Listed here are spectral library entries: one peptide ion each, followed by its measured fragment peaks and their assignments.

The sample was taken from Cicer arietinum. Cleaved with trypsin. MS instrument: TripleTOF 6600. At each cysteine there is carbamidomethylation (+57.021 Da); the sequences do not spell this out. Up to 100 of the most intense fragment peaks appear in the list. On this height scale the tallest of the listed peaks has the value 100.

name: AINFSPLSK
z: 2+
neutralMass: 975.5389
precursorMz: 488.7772
x: [120.081, 129.102, 136.073, 147.114, 156.648, 157.134, 185.091, 185.128, 199.105, 216.134, 217.098, 228.133, 234.136, 245.094, 256.130, 298.180, 299.170, 331.140, 347.228, 349.155, 379.691, 403.204, 418.244, 444.281, 453.255, 458.251, 479.772, 513.301, 514.261, 531.311, 559.281, 646.318, 670.356, 678.382, 679.375, 688.360, 701.363, 757.382, 774.419, 775.402, 778.457, 785.382, 792.424, 803.392, 905.500, 916.487, 976.542]
y: [2, 3, 1, 2, 1, 59, 2, 22, 1, 2, 2, 4, 18, 2, 2, 5, 10, 4, 2, 2, 4, 2, 2, 25, 3, 1, 1, 5, 2, 28, 2, 2, 1, 25, 3, 2, 2, 3, 3, 15, 1, 1, 100, 1, 2, 2, 3]
annotation: ["imm F", "y1-H2O", null, "y1", null, "a2", "int. SP", "b2", null, "y2-H2O", null, "int. IN", null, null, null, null, "b3", null, "y3", null, null, null, null, "y4", "y8²⁺", null, "p-H2O²⁺", "y5-H2O", null, "y5", null, null, null, "y6", null, null, null, null, "y7-H2O", "y7-NH3", null, null, "y7", null, "y8", null, "p"]
P(correct): 0.99

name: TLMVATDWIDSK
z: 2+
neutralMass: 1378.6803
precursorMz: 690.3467
x: [158.098, 187.145, 207.106, 212.150, 215.138, 231.117, 234.148, 235.112, 247.135, 266.149, 346.180, 349.171, 369.180, 369.212, 391.173, 403.182, 415.207, 417.254, 427.212, 446.157, 446.210, 456.233, 462.255, 474.199, 615.175, 615.241, 648.336, 704.318, 801.236, 864.414, 935.440, 937.591, 949.477, 981.249, 992.469, 1013.530, 1017.581, 1018.517, 1034.521, 1035.502, 1105.547, 1165.558, 1166.584, 1201.541, 1201.619, 1263.672, 1364.584]
y: [14, 100, 21, 14, 48, 14, 27, 14, 14, 14, 27, 34, 14, 18, 14, 14, 14, 14, 14, 7, 7, 14, 14, 14, 7, 7, 14, 14, 14, 27, 62, 6, 6, 6, 6, 6, 6, 6, 21, 14, 6, 21, 21, 7, 7, 6, 6]
annotation: [null, "a2", null, null, "b2", "int. MV", "y2", null, null, null, "b3", "y3", null, null, null, null, null, null, null, null, null, null, "y4", "int. ATDW", null, null, "y5", null, null, "y7", "y8", null, null, null, null, "b9-H2O", null, null, "y9", null, null, "y10", null, null, null, null, null]
P(correct): 0.99